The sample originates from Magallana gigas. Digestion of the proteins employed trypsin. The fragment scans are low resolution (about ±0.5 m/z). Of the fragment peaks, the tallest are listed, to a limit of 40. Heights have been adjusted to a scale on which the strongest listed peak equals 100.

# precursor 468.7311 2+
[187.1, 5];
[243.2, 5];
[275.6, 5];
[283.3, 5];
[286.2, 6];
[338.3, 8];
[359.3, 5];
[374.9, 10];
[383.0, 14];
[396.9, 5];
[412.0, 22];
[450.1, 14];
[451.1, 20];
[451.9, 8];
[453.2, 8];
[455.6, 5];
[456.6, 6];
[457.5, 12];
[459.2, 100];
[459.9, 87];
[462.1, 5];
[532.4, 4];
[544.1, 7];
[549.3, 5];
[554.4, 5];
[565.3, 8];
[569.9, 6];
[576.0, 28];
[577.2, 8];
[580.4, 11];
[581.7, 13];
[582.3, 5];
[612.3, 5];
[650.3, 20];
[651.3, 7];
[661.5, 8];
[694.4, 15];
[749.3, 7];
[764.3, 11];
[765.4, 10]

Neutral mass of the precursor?
Result 935.448 Da; calc: (m/z − 1.00728) × 2.

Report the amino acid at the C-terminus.
Arginine, R.

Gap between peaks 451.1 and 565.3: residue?
The residue mass of asparagine (N) is 114.0, which matches the gap of 114.2.

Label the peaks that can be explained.
- b3, 243.2
- y4²⁺, 283.3
- y7²⁺, 412.0
- y3, 451.1
- y3 13C, 451.9
- precursor-H2O²⁺, 459.9
- y4, 565.3
- b6-NH3, 582.3
- y5, 694.4
- y6, 765.4

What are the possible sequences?
  NGAENLYR (99%)

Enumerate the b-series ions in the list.
b3.

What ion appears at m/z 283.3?
Peak at m/z 283.3, assigned y4²⁺: the last 4 residues (NLYR), charge 2+.

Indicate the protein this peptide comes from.
Rhophilin-2 (A0A8W8KG06), residues 52 to 59; number of other genes with the same peptide: 1.

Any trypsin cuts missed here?
Zero missed sites.